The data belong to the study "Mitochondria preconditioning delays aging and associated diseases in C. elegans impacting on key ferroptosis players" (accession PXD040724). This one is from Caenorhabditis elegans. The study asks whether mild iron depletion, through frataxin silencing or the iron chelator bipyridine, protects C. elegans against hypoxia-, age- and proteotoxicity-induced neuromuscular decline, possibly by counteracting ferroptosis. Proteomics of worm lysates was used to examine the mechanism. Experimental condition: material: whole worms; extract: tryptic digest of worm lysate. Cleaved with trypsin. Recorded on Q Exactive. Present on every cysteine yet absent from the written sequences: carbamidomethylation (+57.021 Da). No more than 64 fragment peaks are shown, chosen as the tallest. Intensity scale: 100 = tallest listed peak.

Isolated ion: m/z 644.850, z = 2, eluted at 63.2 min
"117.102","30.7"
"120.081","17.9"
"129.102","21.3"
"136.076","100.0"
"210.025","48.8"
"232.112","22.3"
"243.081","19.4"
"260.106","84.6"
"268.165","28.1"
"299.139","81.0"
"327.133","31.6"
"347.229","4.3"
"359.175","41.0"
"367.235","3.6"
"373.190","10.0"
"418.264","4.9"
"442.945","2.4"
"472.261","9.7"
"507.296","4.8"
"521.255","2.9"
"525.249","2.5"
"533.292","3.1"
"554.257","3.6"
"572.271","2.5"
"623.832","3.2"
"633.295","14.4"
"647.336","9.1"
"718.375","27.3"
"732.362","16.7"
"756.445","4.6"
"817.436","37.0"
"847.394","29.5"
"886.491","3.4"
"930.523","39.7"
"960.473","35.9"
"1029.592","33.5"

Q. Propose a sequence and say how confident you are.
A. VCVIVANDATVK [secure]

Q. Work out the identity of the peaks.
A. 347.229 y3, 418.264 y4, 533.292 y5, 647.336 y6, 718.375 y7, 817.436 y8, 930.523 y9, 1029.592 y10, 260.106 b2, 359.175 b3, 472.261 b4, 129.102 y1-H2O, 232.112 a2, 373.190 internal CVI
Likely also present: YYIDVNENTR (2+), giving 327.133 b2, 633.295 y5, 732.362 y6, 847.394 y7, 960.473 y8